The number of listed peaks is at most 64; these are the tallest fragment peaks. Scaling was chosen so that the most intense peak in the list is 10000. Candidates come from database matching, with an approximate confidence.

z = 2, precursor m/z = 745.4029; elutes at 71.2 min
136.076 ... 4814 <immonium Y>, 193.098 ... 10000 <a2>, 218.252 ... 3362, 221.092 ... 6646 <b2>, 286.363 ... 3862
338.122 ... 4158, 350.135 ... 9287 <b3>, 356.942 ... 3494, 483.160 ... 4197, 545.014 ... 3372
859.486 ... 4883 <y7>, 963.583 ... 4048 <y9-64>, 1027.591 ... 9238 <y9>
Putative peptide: GYEIPAPM(+15.99)LELIK
Confidence: 90%
Competing matches: none found
Elemental formula: C69H112N14O20S
Theoretical neutral mass: 1488.7898 Da
Error: +1.0 ppm
Share of listed intensity explained: 69%
Bonds covered: 4 of 12
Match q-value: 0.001
Protein: Ornithine carbamoyltransferase, mitochondrial (AO090023000856, Q2UGF9)

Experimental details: Species in the dataset: Lathyrus oleraceus and Aspergillus oryzae RIB40. The sample: material: aqueous extract of colonized pea; time: 7 days; medium: whole yellow pea (solid-state fermentation). The protease here was trypsin. What were the spectra measured on? Orbitrap Exploris 480.